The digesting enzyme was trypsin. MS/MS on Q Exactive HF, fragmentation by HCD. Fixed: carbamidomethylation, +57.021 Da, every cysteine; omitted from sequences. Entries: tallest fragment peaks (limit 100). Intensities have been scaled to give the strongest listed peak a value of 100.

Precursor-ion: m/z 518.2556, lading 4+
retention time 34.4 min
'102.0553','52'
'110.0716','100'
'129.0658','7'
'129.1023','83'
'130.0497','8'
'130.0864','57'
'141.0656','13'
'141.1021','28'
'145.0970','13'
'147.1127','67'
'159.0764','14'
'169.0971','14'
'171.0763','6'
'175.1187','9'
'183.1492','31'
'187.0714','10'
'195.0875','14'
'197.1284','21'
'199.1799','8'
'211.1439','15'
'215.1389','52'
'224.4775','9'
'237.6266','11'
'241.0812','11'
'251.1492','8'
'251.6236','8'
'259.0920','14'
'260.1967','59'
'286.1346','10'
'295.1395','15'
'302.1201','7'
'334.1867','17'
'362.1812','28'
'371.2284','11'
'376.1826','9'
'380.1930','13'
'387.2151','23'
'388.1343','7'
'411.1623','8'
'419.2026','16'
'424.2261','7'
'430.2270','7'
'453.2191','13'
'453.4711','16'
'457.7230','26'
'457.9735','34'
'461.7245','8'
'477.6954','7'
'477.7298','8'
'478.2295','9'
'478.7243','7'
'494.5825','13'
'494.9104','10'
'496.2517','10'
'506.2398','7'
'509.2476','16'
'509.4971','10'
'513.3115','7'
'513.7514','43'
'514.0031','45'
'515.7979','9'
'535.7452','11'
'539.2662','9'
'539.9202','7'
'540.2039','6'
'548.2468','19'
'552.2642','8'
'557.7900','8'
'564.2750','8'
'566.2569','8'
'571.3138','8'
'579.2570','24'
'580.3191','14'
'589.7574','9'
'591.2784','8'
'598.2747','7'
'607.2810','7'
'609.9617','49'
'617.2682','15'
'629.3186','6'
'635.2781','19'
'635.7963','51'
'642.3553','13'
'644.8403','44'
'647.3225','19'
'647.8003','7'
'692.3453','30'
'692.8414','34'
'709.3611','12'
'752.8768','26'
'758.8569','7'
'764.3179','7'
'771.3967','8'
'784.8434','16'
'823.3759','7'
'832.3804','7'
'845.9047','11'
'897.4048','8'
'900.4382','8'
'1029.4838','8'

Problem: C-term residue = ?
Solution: That is lysine (K).

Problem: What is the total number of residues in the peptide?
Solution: 17 residues in total.

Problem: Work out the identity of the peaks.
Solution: 102.0553 is a1+; 110.0716 is imm. H; 129.1023 is y1-H2O+; 130.0864 is y1-NH3+; 147.1127 is y1+; 159.0764 is int(GE-CO); 187.0714 is int(GE); 195.0875 is int(HG); 215.1389 is a2+; 241.0812 is int(EE-H2O); 251.1492 is int(LH); 259.0920 is int(EE); 260.1967 is y2+; 362.1812 is b3-H2O+; 371.2284 is y3-H2O+; 380.1930 is b3+; 387.2151 is y9+++; 388.1343 is int(EEE); 411.1623 is int(HGES); 419.2026 is b4-H2O+; 430.2270 is y10+++; 457.7230 is y15++++; 457.9735 is y15++++ M+1; 513.3115 is int(ERVK); 513.7514 is parent-H2O++++; 514.0031 is parent-NH3++++; 515.7979 is y8++; 548.2468 is b5-H2O+; 564.2750 is y14+++; 566.2569 is b5+; 571.3138 is y9-H2O++; 580.3191 is y9++; 589.7574 is b10-H2O++; 609.9617 is y15+++; 629.3186 is y5-H2O+; 635.2781 is b6-H2O+; 644.8403 is y10++; 647.3225 is y5+; 709.3611 is y11++; 752.8768 is y12++; 764.3179 is b7-H2O+; 832.3804 is b14-H2O++; 845.9047 is y14++

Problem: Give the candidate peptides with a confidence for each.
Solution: ELHGESEEERVKEEEIK (0.99)